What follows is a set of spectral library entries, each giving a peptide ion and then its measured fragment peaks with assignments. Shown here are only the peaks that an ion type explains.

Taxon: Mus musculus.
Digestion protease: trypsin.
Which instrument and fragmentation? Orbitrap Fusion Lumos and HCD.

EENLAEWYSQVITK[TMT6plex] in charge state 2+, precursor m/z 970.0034
```text
mz[136.08] = 103 <imm. Y>
mz[159.09] = 166 <imm. W>
mz[200.14] = 106 <internal NL-CO>
mz[216.10] = 110 <internal SQ>
mz[228.13] = 157 <internal NL>
mz[230.17] = 503 <tag ion>
mz[241.08] = 227 <b2-H2O>
mz[244.09] = 91 <internal EN>
mz[259.09] = 214 <b2>
mz[299.17] = 65 <internal NLA>
mz[315.17] = 99 <internal SQV>
mz[316.13] = 109 <internal EW>
mz[355.12] = 573 <b3-H2O>
mz[373.14] = 298 <b3>
mz[376.28] = 620 <y1>
mz[379.16] = 67 <internal YSQ>
mz[428.21] = 70 <internal ENLA>
mz[458.22] = 101 <a4>
mz[459.31] = 98 <y2-H2O>
mz[468.21] = 213 <b4-H2O>
mz[477.32] = 999 <y2>
mz[486.22] = 101 <b4>
mz[539.25] = 86 <b5-H2O>
mz[590.41] = 967 <y3>
mz[686.30] = 68 <b6>
mz[689.48] = 441 <y4>
mz[800.51] = 115 <y5-NH3>
mz[817.53] = 252 <y5>
mz[904.57] = 759 <y6>
mz[1067.63] = 714 <y7>
mz[1253.71] = 480 <y8>
mz[1364.74] = 91 <y9-H2O>
mz[1382.75] = 224 <y9>
mz[1453.79] = 177 <y10>
```
Reliability: 99%

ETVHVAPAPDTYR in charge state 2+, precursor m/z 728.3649
```text
mz[136.08] = 16 <imm. Y>
mz[158.09] = 15 <y1-NH3>
mz[169.10] = 20 <internal AP>
mz[175.12] = 91 <y1>
mz[203.10] = 20 <a2>
mz[209.14] = 186 <internal VH-CO>
mz[213.09] = 79 <b2-H2O>
mz[231.10] = 29 <b2>
mz[237.13] = 180 <internal VH>
mz[296.12] = 20 <internal PDT-H2O>
mz[308.17] = 31 <internal HVA>
mz[312.16] = 26 <b3-H2O>
mz[314.13] = 46 <internal PDT>
mz[321.16] = 27 <y2-NH3>
mz[336.20] = 33 <internal VHV>
mz[338.18] = 59 <y2>
mz[381.18] = 19 <internal PAPD>
mz[421.22] = 147 <y3-H2O>
mz[422.20] = 18 <y3-NH3>
mz[439.23] = 416 <y3>
mz[449.21] = 167 <b4-H2O>
mz[467.23] = 284 <b4>
mz[477.20] = 20 <internal PDTY>
mz[537.23] = 19 <y4-NH3>
mz[538.30] = 72 <a5>
mz[548.28] = 50 <b5-H2O>
mz[563.79] = 17 <y10++>
mz[566.29] = 107 <b5>
mz[619.32] = 29 <b6-H2O>
mz[634.28] = 126 <y5-NH3>
mz[637.33] = 35 <b6>
mz[651.31] = 92 <y5>
mz[705.32] = 32 <y6-NH3>
mz[722.35] = 48 <y6>
mz[801.39] = 16 <y7-H2O>
mz[802.37] = 60 <y7-NH3>
mz[819.40] = 755 <y7>
mz[872.43] = 61 <y8-H2O>
mz[873.41] = 67 <y8-NH3>
mz[890.44] = 999 <y8>
mz[989.50] = 579 <y9>
mz[1126.56] = 147 <y10>
```
Reliability: 99%

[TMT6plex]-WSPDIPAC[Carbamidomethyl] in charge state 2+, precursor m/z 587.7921
```text
mz[133.04] = 35 <imm. C(cam)>
mz[141.10] = 85 <internal PA-CO>
mz[169.10] = 94 <internal PA>
mz[179.05] = 235 <y1>
mz[230.17] = 163 <tag ion>
mz[250.09] = 150 <y2>
mz[300.12] = 11 <internal SPD>
mz[347.14] = 153 <y3>
mz[388.25] = 32 <a1>
mz[416.25] = 119 <b1>
mz[475.29] = 26 <a2>
mz[485.27] = 13 <b2-H2O>
mz[503.28] = 155 <b2>
mz[697.35] = 18 <b4-H2O>
mz[715.36] = 999 <b4>
mz[800.45] = 59 <a5>
mz[828.44] = 117 <b5>
mz[925.50] = 14 <b6>
mz[996.53] = 11 <b7>
```
Reliability: 99%

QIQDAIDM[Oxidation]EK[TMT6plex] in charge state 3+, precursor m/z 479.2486
```text
mz[214.15] = 246 <a2>
mz[224.14] = 133 <b2-H2O>
mz[225.12] = 97 <b2-NH3>
mz[229.12] = 53 <internal ID>
mz[230.17] = 295 <tag ion>
mz[242.15] = 114 <b2>
mz[244.09] = 216 <internal QD>
mz[263.07] = 98 <internal DM[Oxidation]>
mz[315.13] = 247 <internal QDA>
mz[352.20] = 235 <b3-H2O>
mz[353.18] = 146 <b3-NH3>
mz[370.21] = 43 <b3>
mz[376.28] = 999 <y1>
mz[428.21] = 53 <internal IQDA>
mz[467.22] = 370 <b4-H2O>
mz[468.21] = 225 <b4-NH3>
mz[485.24] = 90 <b4>
mz[487.31] = 381 <y2-H2O>
mz[505.32] = 883 <y2>
mz[538.26] = 329 <b5-H2O>
mz[539.25] = 47 <b5-NH3>
mz[556.27] = 120 <b5>
mz[588.35] = 267 <y3-CH4SO>
mz[651.35] = 38 <b6-H2O>
mz[652.35] = 87 <y3>
mz[703.38] = 518 <y4-CH4SO>
mz[766.37] = 90 <b7-H2O>
mz[767.38] = 121 <y4>
mz[816.47] = 46 <y5-CH4SO>
```
Reliability: 99%

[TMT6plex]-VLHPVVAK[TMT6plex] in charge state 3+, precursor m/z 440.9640
```text
mz[169.13] = 500 <internal PV-CO>
mz[197.13] = 192 <internal PV>
mz[230.17] = 351 <tag ion>
mz[235.12] = 19 <internal HP>
mz[290.19] = 143 <b3++>
mz[296.20] = 23 <internal PVV>
mz[301.24] = 220 <a1>
mz[329.24] = 662 <b1>
mz[338.72] = 31 <b4++>
mz[376.28] = 351 <y1>
mz[388.26] = 21 <b5++>
mz[414.33] = 121 <a2>
mz[447.31] = 683 <y2>
mz[528.37] = 11 <y3-H2O>
mz[546.38] = 999 <y3>
mz[551.39] = 363 <a3>
mz[579.38] = 803 <b3>
mz[645.45] = 269 <y4>
mz[742.50] = 102 <y5>
```
Reliability: 99%